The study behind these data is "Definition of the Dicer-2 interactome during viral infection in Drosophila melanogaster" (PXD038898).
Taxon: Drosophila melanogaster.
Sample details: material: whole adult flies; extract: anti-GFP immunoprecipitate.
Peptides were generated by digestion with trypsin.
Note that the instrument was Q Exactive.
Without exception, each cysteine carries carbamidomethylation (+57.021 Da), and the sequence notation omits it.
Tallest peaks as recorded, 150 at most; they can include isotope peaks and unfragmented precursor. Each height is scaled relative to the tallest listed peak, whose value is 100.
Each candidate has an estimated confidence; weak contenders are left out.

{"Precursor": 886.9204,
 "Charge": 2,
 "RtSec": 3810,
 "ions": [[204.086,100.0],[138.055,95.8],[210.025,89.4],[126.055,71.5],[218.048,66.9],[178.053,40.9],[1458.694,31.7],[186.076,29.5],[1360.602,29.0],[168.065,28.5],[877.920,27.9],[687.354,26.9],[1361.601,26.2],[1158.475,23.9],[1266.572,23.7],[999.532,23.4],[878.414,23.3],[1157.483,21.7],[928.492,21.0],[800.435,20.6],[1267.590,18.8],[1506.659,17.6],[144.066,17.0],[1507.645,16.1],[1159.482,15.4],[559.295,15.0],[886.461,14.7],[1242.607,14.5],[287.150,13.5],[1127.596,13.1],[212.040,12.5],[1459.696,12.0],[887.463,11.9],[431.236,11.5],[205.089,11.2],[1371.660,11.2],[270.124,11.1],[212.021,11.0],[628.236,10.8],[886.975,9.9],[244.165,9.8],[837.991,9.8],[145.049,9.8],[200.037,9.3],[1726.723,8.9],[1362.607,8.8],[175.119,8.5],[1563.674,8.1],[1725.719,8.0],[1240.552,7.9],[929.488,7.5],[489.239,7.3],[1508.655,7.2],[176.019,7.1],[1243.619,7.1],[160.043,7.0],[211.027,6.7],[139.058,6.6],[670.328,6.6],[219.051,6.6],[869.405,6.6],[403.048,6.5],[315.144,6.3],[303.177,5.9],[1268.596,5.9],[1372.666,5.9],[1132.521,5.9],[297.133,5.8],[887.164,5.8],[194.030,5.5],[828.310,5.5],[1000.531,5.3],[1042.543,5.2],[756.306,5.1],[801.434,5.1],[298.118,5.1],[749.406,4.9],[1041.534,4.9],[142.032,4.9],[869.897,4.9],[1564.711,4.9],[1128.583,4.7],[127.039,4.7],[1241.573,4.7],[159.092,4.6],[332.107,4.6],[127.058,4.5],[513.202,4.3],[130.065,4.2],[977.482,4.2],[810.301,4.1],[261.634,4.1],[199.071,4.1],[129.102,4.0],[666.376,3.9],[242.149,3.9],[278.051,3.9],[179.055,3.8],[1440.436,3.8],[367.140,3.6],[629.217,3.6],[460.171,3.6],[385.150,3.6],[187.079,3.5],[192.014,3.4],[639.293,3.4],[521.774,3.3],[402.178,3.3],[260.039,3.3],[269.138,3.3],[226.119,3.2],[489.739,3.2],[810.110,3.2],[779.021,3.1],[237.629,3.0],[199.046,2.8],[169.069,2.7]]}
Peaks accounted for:
175.119,y1
303.177,y2
431.236,y3
559.295,y4
687.354,y5
800.435,y6
928.492,y7
999.532,y8
1127.596,y9
1242.607,y10
1371.660,y11
1458.694,y12
315.144,b2
402.178,b3
670.328,y5-NH3
297.133,b2-H2O
298.118,b2-NH3
385.150,b3-NH3
628.236,b5-H2O
629.217,b5-NH3
828.310,b7-NH3
287.150,a2
877.920,p-H2O 2+
332.107,internal SED
159.092,immonium W
801.434,y6 iso1
878.414,p-H2O 2+ iso1
929.488,y7 iso1
1000.531,y8 iso1
1243.619,y10 iso1
1372.666,y11 iso1
1459.696,y12 iso1
Peptide call: QWSEDQAQIQQQQR
How sure: 99%
Modified residues: none
Elemental formula: C73H113N25O27
Bond coverage: 12 of 13
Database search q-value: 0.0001